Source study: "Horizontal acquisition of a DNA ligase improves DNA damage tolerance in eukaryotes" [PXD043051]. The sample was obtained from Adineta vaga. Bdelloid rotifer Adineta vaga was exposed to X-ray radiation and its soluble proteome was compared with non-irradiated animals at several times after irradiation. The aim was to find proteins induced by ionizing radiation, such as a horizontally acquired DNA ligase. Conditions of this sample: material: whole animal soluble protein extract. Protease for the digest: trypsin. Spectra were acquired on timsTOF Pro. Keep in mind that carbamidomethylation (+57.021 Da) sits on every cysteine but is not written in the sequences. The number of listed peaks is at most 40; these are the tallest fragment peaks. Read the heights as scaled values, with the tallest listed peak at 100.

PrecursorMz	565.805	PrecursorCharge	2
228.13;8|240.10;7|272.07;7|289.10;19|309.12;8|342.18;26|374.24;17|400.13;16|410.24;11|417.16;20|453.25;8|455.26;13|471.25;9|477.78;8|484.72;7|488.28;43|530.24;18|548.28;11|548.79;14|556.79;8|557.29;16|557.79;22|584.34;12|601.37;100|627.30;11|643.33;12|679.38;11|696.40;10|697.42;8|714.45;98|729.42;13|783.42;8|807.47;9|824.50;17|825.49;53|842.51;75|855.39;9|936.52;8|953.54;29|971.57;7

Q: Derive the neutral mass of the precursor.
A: 1129.595 Da, obtained as 2 × (m/z − 1.00728).

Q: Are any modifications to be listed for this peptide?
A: None.

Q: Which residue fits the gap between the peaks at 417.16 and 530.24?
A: Taking the difference yields 113.08, in agreement with leucine or isoleucine (L/I), residue mass 113.08.

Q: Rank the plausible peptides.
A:
* CQQLLNNLK - 0.99

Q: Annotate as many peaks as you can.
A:
y3	374.24
y4	488.28
y5	601.37
y6	714.45
y7	842.51
b2	289.10
b3	417.16
b4	530.24
b5	643.33
y4-17	471.25
y5-17	584.34
y6-17	697.42
y7-17	825.49
y8-17	953.54
b2-17	272.07
b3-17	400.13
precursor-18^2	556.79
precursor-17^2	557.29
internal LN	228.13
internal LNN	342.18
internal LLNN	455.26
precursor-17^2 isotope	557.79

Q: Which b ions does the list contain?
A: b2, b3, b4 and b5.

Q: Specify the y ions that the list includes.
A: y3, y4, y5, y6 and y7.

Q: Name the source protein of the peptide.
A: Uncharacterized protein (EDS130_LOCUS35010, A0A815JUL6, Adineta ricciae), residues 172 to 180.